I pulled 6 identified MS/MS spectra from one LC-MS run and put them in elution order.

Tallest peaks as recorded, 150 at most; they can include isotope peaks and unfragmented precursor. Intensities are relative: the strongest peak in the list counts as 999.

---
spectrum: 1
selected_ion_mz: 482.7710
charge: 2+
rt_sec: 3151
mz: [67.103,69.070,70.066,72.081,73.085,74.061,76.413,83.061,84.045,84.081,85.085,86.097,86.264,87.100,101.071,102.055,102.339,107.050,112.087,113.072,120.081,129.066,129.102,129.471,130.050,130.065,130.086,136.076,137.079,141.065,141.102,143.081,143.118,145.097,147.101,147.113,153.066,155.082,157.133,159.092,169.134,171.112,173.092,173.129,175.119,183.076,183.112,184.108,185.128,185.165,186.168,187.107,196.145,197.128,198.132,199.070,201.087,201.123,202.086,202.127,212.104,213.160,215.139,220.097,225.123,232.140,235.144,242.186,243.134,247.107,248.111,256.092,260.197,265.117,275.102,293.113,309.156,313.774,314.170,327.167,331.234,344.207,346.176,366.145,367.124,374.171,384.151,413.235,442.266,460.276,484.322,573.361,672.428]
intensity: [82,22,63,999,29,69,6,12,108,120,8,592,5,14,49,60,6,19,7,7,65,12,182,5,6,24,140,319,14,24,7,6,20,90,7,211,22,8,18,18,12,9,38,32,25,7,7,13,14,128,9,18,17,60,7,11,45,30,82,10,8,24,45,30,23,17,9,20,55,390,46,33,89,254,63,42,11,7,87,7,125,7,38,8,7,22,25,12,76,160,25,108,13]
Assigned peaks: imm(V) = 72.08 | imm(V) 13C = 73.09 | imm(E-H2O) = 84.05 | imm(K-NH3) = 84.08 | imm(K-NH3) 13C = 85.09 | imm(L/I) = 86.10 | imm(L/I) 13C = 87.10 | a1 = 102.06 | y1-H2O = 129.10 | y1-NH3 = 130.09 | imm(Y) = 136.08 | imm(Y) 13C = 137.08 | y1 = 147.11 | internal AL-CO = 157.13 | internal EA-CO = 173.09 | internal EA-H2O = 183.08 | internal AL = 185.13 | internal VI-CO = 185.17 | internal VI-CO 13C = 186.17 | internal EA = 201.09 | internal VI = 213.16 | internal IE-CO = 215.14 | internal IE-H2O = 225.12 | y2-H2O = 242.19 | internal IE = 243.13 | y2 = 260.20 | a2 = 265.12 | b2-H2O = 275.10 | b2 = 293.11 | internal IEA = 314.17 | y3 = 331.23 | b3-H2O = 374.17 | y4-H2O = 442.27 | y4 = 460.28 | y5 = 573.36 | y6 = 672.43
Call: EYVIEALK, 99%

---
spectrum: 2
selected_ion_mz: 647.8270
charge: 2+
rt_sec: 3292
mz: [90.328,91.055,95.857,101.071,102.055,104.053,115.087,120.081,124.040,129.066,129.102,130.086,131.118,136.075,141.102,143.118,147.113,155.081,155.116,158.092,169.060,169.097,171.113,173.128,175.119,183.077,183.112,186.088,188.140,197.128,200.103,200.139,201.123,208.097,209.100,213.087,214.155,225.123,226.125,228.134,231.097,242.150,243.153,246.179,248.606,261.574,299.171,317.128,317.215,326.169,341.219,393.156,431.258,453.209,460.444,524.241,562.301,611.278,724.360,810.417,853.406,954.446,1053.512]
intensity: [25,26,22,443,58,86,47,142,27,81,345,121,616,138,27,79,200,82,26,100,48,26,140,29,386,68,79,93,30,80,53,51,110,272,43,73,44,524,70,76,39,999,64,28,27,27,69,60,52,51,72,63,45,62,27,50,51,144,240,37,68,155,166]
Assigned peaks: imm(Q) = 101.07 | imm(M) = 104.05 | imm(F) = 120.08 | y1-H2O = 129.10 | y1-NH3 = 130.09 | a2 = 143.12 | y1 = 147.11 | b2 = 171.11 | y2 = 246.18 | b3 = 299.17 | y3 = 317.22 | y4 = 431.26 | y5 = 562.30 | y7 = 810.42
Call: IGQADTFMNAVK, 90%

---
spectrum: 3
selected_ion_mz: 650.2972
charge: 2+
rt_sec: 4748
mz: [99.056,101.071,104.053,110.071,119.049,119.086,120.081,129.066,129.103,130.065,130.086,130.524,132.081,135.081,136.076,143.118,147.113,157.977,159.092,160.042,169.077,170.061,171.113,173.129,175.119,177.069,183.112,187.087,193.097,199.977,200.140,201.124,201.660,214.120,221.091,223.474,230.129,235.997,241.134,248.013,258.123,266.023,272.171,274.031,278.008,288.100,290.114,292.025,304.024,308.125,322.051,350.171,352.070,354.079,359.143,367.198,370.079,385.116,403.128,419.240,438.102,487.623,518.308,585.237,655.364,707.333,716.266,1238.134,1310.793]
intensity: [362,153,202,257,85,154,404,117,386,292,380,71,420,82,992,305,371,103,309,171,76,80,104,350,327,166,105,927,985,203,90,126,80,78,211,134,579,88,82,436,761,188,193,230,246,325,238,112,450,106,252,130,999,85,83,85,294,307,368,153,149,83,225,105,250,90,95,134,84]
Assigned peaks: imm(M) = 104.05 | y1-H2O = 129.10 | y1-NH3 = 130.09 | imm(Y) = 136.08 | y1 = 147.11 | imm(W) = 159.09 | a2 = 230.13 | b2 = 258.12 | y5 = 585.24 | y6 = 716.27
Call: AWVNIMYGCDK, 90%

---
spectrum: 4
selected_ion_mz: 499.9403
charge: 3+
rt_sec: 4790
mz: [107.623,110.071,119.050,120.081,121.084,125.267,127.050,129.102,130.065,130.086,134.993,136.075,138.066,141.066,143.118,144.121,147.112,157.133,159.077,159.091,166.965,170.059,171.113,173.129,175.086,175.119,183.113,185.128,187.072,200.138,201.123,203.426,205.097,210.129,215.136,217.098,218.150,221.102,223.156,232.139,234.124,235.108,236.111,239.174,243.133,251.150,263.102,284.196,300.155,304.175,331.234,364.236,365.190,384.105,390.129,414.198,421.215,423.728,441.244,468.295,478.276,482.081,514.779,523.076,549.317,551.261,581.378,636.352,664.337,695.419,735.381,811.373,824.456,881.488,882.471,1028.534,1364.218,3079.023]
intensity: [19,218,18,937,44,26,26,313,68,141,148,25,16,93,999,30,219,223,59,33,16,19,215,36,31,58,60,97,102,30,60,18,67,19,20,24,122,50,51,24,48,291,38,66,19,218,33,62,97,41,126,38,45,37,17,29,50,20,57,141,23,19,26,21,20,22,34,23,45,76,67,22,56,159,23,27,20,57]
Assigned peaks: imm(H) = 110.07 | imm(F) = 120.08 | imm(F) 13C = 121.08 | y1-H2O = 129.10 | y1-NH3 = 130.09 | a2 = 143.12 | a2 13C = 144.12 | y1 = 147.11 | internal LA-CO = 157.13 | internal AD-CO = 159.08 | b2 = 171.11 | internal LA = 185.13 | internal AD = 187.07 | y2-H2O = 200.14 | y2-NH3 = 201.12 | internal FG = 205.10 | y2 = 218.15 | internal IH-CO = 223.16 | internal DF-CO = 235.11 | internal DF-CO 13C = 236.11 | internal IH = 251.15 | internal DF = 263.10 | b3 = 284.20 | internal LAD = 300.16 | y3 = 331.23 | internal IHL = 364.24 | internal GENI = 414.20 | y8++ = 441.24 | y4 = 468.30 | internal NIHL = 478.28 | y9++ = 514.78 | y5 = 581.38 | y6 = 695.42 | y7 = 824.46 | y8 = 881.49
Call: GLLADFGENIHLAK, 99%

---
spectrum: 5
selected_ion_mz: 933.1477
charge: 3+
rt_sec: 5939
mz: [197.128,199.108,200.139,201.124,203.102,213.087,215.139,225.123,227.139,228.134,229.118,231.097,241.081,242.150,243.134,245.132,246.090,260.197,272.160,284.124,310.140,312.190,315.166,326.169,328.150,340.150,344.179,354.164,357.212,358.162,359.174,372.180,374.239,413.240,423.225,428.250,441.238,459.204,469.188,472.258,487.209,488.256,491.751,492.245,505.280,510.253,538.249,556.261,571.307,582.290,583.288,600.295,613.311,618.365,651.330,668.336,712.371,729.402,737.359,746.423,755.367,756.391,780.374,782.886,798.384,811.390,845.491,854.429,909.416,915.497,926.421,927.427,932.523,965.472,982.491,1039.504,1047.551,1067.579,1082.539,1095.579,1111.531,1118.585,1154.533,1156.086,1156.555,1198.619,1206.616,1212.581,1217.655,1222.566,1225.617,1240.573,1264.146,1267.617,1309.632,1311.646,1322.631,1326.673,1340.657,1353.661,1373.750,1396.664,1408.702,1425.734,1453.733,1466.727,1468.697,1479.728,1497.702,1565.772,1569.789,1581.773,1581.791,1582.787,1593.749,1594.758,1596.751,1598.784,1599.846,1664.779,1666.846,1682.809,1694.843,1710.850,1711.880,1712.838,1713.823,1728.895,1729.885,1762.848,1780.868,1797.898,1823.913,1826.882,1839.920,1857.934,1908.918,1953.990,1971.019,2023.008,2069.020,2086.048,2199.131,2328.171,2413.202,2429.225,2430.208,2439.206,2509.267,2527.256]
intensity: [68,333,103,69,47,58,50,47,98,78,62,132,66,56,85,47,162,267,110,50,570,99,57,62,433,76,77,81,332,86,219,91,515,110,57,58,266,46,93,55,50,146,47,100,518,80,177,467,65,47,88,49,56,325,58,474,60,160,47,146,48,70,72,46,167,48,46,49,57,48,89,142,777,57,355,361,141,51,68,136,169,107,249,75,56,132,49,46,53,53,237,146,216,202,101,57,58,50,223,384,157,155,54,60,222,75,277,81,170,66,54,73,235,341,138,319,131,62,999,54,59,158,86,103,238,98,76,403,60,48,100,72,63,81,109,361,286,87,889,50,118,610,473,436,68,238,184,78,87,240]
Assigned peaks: y2 = 260.20 | b3 = 272.16 | internal PTE-H2O = 310.14 | internal LPT = 312.19 | internal SVQ = 315.17 | internal TEL-H2O = 326.17 | internal PTE = 328.15 | internal ELD-H2O = 340.15 | internal TEL = 344.18 | y3-NH3 = 357.21 | internal ELD = 358.16 | internal LMN = 359.17 | y3 = 374.24 | internal SVQL = 428.25 | internal VQLM = 472.26 | y4-NH3 = 488.26 | y4 = 505.28 | internal PTELD = 556.26 | y5 = 618.37 | internal PERVAD = 668.34 | y6-NH3 = 729.40 | y6 = 746.42 | y7 = 845.49 | y8-NH3 = 915.50 | y9 = 1047.55 | y10 = 1118.59 | y20-NH3++ = 1156.09 | y11 = 1217.66 | y12 = 1373.75 | y14 = 1599.85 | y15-NH3 = 1711.88 | y15 = 1728.90 | y15 13C = 1729.89 | y16-H2O = 1839.92 | y16 = 1857.93 | y17-NH3 = 1953.99 | y17 = 1971.02 | y18-NH3 = 2069.02 | y18 = 2086.05 | y19 = 2199.13 | y20 = 2328.17 | y21 = 2429.23 | y22-NH3 = 2509.27
Call: TGLPTELDLEEPERVADSVQLMNLK, 99%

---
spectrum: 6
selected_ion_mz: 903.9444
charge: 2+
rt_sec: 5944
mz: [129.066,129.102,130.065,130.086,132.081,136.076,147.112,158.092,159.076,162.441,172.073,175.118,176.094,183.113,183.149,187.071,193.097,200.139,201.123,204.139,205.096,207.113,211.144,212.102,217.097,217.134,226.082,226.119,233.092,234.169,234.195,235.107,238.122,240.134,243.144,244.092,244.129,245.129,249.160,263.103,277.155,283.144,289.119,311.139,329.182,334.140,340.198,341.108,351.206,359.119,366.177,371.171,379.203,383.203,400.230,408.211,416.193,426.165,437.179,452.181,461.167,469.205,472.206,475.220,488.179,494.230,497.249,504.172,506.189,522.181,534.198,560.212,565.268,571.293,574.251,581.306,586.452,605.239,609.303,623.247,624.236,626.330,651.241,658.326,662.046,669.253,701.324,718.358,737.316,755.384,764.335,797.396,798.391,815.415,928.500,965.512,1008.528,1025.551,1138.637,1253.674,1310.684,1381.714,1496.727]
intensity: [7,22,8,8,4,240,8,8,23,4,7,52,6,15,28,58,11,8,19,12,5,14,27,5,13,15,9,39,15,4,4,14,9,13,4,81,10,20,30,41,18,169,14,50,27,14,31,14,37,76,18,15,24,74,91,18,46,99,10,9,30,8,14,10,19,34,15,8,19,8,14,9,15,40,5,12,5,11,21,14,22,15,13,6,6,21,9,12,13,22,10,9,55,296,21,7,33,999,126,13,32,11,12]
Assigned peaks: internal AG = 129.07 | imm(Y) = 136.08 | y1-NH3 = 158.09 | internal DA-CO = 159.08 | internal GN = 172.07 | y1 = 175.12 | internal IP-CO = 183.15 | internal DA = 187.07 | internal FG = 205.10 | internal IP = 211.14 | internal NP = 212.10 | internal PF-CO = 217.13 | internal PQ = 226.12 | internal FD-CO = 235.11 | internal DAG = 244.09 | internal PF = 245.13 | internal FD = 263.10 | a2 = 283.14 | b2 = 311.14 | internal FDA = 334.14 | internal DAGD = 359.12 | y3-NH3 = 383.20 | y3 = 400.23 | internal PFGN = 416.19 | b3 = 426.17 | y4-NH3 = 497.25 | y5 = 571.29 | internal PLPFGN = 626.33 | b6-H2O = 651.24 | b6 = 669.25 | y6 = 718.36 | y7-NH3 = 798.39 | y7 = 815.42 | y8 = 928.50 | y9-NH3 = 1008.53 | y9 = 1025.55 | y10 = 1138.64 | y11 = 1253.67 | y12 = 1310.68 | y13 = 1381.71
Call: YFDAGDIPLPFGNPQR, 99%

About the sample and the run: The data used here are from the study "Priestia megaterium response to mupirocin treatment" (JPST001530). The analysed material came from Priestia megaterium NBRC 15308 = ATCC 14581. The study examines the expression of two isoleucyl-tRNA synthetase genes (ileS1, constitutive; ileS2, stress-induced and conferring mupirocin resistance) in Priestia megaterium. Cells were grown under control conditions and with mupirocin, and their proteomes were analysed. Conditions of this sample: strain: NBRC 15308 (ATCC 14581). Proteins were digested with trypsin. Data acquired on Q Exactive.